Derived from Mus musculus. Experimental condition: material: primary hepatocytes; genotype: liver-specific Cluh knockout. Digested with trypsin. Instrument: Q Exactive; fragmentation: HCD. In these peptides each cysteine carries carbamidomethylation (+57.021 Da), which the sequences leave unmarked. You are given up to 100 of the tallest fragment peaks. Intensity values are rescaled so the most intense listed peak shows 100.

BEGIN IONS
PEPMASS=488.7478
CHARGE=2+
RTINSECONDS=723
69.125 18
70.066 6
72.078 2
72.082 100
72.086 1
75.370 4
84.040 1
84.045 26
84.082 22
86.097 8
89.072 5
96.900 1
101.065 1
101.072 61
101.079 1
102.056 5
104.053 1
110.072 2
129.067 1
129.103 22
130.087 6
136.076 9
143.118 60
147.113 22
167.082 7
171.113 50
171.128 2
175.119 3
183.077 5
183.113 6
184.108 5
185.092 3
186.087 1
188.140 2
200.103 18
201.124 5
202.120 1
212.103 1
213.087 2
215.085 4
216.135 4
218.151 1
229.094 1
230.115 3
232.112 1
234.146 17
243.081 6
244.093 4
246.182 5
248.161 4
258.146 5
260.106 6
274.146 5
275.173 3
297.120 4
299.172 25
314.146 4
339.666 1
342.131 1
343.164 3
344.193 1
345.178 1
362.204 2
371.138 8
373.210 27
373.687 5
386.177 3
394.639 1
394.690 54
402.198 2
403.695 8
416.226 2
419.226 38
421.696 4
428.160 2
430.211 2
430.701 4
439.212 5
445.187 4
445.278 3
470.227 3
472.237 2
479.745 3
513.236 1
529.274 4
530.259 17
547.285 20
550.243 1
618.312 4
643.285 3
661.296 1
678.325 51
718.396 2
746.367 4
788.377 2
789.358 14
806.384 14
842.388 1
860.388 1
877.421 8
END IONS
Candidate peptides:
  VAQMQGQSK	very high
Modified residues: none
Molecular formula: C39H69N13O14S
Precursor mass error: +0.3 ppm
Backbone bonds with an ion: 8 of 8
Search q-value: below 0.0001
Protein: Cytochrome P450 7B1 (Cyp7b1, Q60991)
Protein positions: 252-260
Protein's organism: Mus musculus
Order not shown by the fragments: none
Peak annotations:
147.113  y1
234.146  y2
362.204  y3
419.226  y4
547.285  y5
274.146  y5^2
678.325  y6
339.666  y6^2
806.384  y7
403.695  y7^2
877.421  y8
439.212  y8^2
171.113  b2
299.172  b3
430.211  b4
129.103  y1-18
130.087  y1-17
216.135  y2-18
344.193  y3-18
345.178  y3-17
402.198  y4-17
529.274  y5-18
530.259  y5-17
661.296  y6-17
788.377  y7-18
789.358  y7-17
394.690  y7-18^2
860.388  y8-17
430.701  y8-17^2
143.118  a2
479.745  p-18^2
186.087  internal QG
200.103  internal AQ
232.112  internal QM-28
260.106  internal QM
314.146  internal QGQ
445.187  internal QMQG
72.082  imm(V)
84.045  imm(Q-17)
84.082  imm(K-17)
101.072  imm(Q)
104.053  imm(M)